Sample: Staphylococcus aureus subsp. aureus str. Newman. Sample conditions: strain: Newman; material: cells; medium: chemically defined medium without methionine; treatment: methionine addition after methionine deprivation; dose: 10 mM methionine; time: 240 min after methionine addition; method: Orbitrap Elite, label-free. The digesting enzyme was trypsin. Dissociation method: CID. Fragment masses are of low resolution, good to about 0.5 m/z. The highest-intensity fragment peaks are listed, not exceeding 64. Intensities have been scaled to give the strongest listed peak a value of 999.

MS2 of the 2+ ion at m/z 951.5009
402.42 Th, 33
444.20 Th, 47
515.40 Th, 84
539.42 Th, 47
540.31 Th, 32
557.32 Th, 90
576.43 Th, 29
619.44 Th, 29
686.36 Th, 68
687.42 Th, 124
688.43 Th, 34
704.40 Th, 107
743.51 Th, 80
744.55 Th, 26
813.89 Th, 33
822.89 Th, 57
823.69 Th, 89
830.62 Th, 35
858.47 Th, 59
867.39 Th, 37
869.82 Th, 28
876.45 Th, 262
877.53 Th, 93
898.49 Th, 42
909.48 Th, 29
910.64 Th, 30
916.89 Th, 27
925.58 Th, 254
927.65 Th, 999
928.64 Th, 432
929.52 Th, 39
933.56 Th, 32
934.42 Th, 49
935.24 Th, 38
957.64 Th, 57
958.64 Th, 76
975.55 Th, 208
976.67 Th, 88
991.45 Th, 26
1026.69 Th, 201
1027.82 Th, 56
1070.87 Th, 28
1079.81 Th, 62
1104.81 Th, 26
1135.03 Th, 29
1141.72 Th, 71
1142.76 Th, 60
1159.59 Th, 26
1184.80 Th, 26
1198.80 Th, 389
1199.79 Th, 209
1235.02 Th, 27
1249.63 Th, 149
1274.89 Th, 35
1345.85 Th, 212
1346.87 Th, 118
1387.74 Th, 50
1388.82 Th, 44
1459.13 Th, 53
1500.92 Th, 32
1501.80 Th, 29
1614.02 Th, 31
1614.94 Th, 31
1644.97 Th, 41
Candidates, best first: {"[Carbamidomethyl]-SIGELFGDVPSDILLNR": "toss-up, 50%", "SIGE[Carbamidomethyl]LFGDVPSDILLNR": "long shot, 5%"}
Neutral mass: 1900.987 Da
Fragment matches (first sequence): 402.42 (y3+) | 444.20 (b4+) | 515.40 (y4+) | 539.42 (b5-H2O+) | 557.32 (b5+) | 686.36 (b6-H2O+) | 687.42 (b6-NH3+) | 688.43 (b6-NH3+ iso1) | 704.40 (b6+) | 830.62 (y7+) | 858.47 (b8-H2O+) | 876.45 (b8+) | 877.53 (b8+ iso1) | 910.64 (y8-NH3+) | 927.65 (y8+) | 928.64 (y8+ iso1) | 957.64 (b9-H2O+) | 975.55 (b9+) | 976.67 (b9+ iso1) | 1026.69 (y9+) | 1027.82 (y9+ iso1) | 1159.59 (b11+) | 1198.80 (y11+) | 1199.79 (y11+ iso1) | 1345.85 (y12+) | 1346.87 (y12+ iso1) | 1387.74 (b13+) | 1388.82 (b13+ iso1) | 1500.92 (b14+) | 1501.80 (b14+ iso1) | 1614.02 (b15+) | 1614.94 (b15+ iso1) | 1644.97 (y15+)